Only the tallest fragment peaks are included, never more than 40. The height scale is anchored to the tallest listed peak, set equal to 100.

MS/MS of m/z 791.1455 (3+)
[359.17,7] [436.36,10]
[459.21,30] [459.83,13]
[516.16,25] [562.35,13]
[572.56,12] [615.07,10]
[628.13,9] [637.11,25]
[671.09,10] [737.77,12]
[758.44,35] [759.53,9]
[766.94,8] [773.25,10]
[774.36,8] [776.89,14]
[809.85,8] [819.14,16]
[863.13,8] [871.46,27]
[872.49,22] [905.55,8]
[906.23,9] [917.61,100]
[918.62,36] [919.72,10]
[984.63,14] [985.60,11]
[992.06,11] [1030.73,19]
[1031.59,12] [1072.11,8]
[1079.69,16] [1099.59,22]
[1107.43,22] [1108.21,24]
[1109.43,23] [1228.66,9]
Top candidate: [TMT6plex]-C[Carbamidomethyl]ATPVIIDEILPSK[TMT6plex]K[TMT6plex]
Estimated confidence: almost certain
Runners-up: none
Chemical formula: C99[13C]12H190N21[15N]3O29S | Calculated mass: 2370.4165 Da | Explained intensity: 62% | Bond coverage: 9 of 14 | From protein: Targeting protein for Xklp2 (TPX2, Q9ULW0) | Species: Homo sapiens
Assigned peaks:
359.17 y1-NH3
459.21 y4++
516.16 y5++
562.35 b3
572.56 y6++
615.07 b9++
628.13 y7-H2O++
637.11 y7++
758.44 b5
759.53 b5 isotope
871.46 b6
905.55 y12++
917.61 y4
918.62 y4 isotope
984.63 b7
992.06 y14++
1030.73 y5
1031.59 y5 isotope
1099.59 b8
1228.66 b9

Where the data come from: The sample was prepared from Homo sapiens. Experimental condition: fraction: 18. Proteins were proteolysed with trypsin. Recorded with CID fragmentation (instrument: Orbitrap Fusion Lumos). Low-resolution MS/MS; allow 0.5 m/z on fragment masses.